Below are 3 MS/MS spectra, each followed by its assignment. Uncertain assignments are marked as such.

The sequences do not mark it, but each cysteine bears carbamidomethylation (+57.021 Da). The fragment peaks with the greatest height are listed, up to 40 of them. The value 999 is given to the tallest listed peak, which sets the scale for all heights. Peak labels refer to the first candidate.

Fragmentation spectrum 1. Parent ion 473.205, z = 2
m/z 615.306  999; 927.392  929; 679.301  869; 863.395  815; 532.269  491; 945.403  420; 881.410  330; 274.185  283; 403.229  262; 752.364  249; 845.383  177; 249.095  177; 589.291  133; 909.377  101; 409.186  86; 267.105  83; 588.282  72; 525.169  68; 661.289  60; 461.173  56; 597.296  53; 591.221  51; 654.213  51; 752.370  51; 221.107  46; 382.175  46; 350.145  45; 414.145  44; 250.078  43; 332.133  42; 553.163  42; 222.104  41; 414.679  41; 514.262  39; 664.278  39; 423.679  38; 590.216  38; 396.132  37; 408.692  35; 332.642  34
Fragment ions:
b2-H2O: 249.10
b2: 267.11
y2: 274.19
b3-CH4SO: 350.15
b3-H2O: 396.13
y3: 403.23
y6++: 408.69
b3: 414.15
y4-H2O: 514.26
b4-H2O: 525.17
y4: 532.27
y5-CH4SO: 615.31
b5-H2O: 654.21
y5-H2O: 661.29
y5: 679.30
y6-CH4SO: 752.36
p: 945.40
Peptide call: EHM[Oxidation]EEVR - 99%
Formula: C37H60N12O15S; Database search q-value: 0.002; Species: Mus musculus; Measured neutral mass: 944.395 Da; Order not shown by the fragments: V6-R7

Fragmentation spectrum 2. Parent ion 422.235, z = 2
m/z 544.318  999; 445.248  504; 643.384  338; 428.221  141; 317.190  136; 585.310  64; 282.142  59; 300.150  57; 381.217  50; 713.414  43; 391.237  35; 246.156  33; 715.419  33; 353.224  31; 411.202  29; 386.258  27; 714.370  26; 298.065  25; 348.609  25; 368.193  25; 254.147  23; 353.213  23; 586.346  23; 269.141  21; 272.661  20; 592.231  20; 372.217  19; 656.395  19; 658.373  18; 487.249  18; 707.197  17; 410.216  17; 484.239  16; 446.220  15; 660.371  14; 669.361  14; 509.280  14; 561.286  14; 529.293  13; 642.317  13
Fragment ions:
y2: 246.16
y5++: 272.66
b3-H2O: 282.14
b3: 300.15
y3: 317.19
b4-H2O: 381.22
y4-NH3: 428.22
y4: 445.25
y5: 544.32
y6: 643.38
b7: 669.36
Peptide call: EAVVQAAR - 99%
Formula: C35H62N12O12; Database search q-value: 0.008; Species: Mus musculus; Measured neutral mass: 842.455 Da; Order not shown by the fragments: E1-A2

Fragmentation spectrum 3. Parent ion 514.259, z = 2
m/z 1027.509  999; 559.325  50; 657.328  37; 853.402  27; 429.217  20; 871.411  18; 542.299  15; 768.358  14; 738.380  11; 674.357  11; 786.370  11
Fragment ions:
y3-NH3: 429.22
y4-NH3: 542.30
y4: 559.33
b6: 738.38
y6-NH3: 786.37
b7: 853.40
Peptide call: [Gln->pyro-Glu]-QLDELRDR - 80%; else [Gln->pyro-Glu]-QLEDLRDR - 5%
These differ by one swap of neighbours.
Measured neutral mass: 1026.503 Da

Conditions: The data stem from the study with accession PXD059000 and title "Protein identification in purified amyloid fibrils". Taxon: Mus musculus. For digestion, trypsin was used. Instrument of acquisition: timsTOF Pro 2.